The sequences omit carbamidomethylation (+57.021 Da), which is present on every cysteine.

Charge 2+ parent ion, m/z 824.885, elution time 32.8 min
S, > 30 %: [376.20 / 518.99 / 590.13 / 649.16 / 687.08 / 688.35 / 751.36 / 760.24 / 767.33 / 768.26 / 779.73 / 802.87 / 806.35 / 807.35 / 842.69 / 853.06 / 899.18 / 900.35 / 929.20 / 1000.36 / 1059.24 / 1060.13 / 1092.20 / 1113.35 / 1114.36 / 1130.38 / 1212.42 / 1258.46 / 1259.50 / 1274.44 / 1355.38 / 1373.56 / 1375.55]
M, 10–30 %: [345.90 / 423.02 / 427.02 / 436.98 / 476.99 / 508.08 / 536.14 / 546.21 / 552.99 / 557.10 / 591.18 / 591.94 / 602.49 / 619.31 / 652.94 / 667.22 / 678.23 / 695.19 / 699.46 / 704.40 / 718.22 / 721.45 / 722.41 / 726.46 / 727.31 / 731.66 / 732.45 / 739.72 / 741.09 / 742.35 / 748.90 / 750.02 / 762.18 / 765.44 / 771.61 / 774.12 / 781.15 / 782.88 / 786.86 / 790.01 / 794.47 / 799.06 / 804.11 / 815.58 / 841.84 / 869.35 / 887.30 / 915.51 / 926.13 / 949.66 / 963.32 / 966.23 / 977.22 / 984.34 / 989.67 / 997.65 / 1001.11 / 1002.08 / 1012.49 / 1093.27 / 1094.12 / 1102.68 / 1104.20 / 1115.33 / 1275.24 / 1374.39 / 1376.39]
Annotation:
* 436.98 = b3
* 508.08 = a4
* 518.99 = y4
* 536.14 = b4
* 590.13 = y5
* 591.18 = y5 13C
* 649.16 = b5
* 688.35 = y12(2+)
* 751.36 = b13(2+)
* 762.18 = y7
* 768.26 = y13(2+)
* 869.35 = b7-H2O
* 887.30 = b7
* 899.18 = y8
* 1000.36 = y9
* 1059.24 = b9
* 1060.13 = b9 13C
* 1113.35 = y10
* 1114.36 = y10 13C
* 1130.38 = b10
* 1212.42 = y11
* 1258.46 = b11
* 1259.50 = b11 13C
* 1373.56 = b12
* 1374.39 = b12 13C
* 1375.55 = y12
* 1376.39 = y12 13C
What it could be:
* ICYVITHGDAKDQE - 99%
PTMs: only the fixed ones
Molecular formula: C70H109N19O25S
Theoretical neutral mass: 1647.7563 Da
Intensity explained: 40%
Bonds covered: 12 of 13
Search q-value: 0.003
Order taken from the database: G8-D9

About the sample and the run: Proteolytic enzyme: trypsin. Fragmentation = CID. Expect fragment mass errors of up to 0.5 m/z.